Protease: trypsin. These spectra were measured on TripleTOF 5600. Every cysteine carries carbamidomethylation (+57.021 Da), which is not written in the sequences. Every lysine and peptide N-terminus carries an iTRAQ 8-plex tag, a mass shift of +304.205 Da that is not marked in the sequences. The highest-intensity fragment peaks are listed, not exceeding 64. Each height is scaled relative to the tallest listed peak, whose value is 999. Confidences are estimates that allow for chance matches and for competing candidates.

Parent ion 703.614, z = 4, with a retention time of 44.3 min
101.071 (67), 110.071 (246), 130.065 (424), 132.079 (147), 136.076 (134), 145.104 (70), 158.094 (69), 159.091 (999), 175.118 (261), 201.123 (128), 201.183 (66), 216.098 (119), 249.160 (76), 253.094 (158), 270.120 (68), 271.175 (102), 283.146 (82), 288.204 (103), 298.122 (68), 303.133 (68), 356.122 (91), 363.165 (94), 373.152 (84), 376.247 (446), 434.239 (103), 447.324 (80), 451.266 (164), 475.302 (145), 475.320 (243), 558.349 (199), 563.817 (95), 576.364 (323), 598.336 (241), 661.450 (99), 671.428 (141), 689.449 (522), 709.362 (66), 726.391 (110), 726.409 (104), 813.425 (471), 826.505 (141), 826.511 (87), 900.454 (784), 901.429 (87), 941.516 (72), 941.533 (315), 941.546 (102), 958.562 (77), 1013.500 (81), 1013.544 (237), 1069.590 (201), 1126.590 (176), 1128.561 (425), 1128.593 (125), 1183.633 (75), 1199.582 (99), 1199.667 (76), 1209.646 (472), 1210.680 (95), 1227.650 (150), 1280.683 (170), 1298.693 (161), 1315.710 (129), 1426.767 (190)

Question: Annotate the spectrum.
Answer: 175.118 [y1 +R] | 288.204 [y2 +L] | 451.266 [y3 +Y] | 598.336 [y4 +F] | 726.391 [y5 +Q] | 813.425 [y6 +S] | 900.454 [y7 +S] | 1013.544 [y8 +L] | 1128.561 [y9 +D] | 1199.582 [y10 +A] | 376.247 [b1 +A] | 475.320 [b2 +V] | 576.364 [b3 +T] | 689.449 [b4 +L] | 826.511 [b5 +H] | 941.533 [b6 +D] | 1069.590 [b7 +Q] | 563.817 [b8^2+ +G] | 1227.650 [b9 +T] | 1298.693 [b10 +A] | 1426.767 [b11 +Q] | 158.094 [y1-NH3] | 271.175 [y2-NH3] | 434.239 [y3-NH3] | 709.362 [y5-NH3] | 558.349 [b3-H2O] | 671.428 [b4-H2O] | 1209.646 [b9-H2O] | 1280.683 [b10-H2O] | 447.324 [a2] | 661.450 [a4] | 1199.667 [a9] | 201.123 [int(VT)] | 216.098 [int(SQ)] | 253.094 [int(HD)] | 363.165 [int(SQF)] | 373.152 [int(WAD)] | 101.071 [imm(Q)] | 110.071 [imm(H)] | 136.076 [imm(Y)] | 159.091 [imm(W)]

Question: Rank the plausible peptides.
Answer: AVTLHDQGTAQWADLSSQFYLR
Posterior probability: 0.99

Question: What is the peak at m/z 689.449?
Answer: m/z 689.449 is assigned as b4, that is, the first 4 residues (AVTL), charge 1+.

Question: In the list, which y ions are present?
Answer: y1, y2, y3, y4, y5, y6, y7, y8, y9 and y10.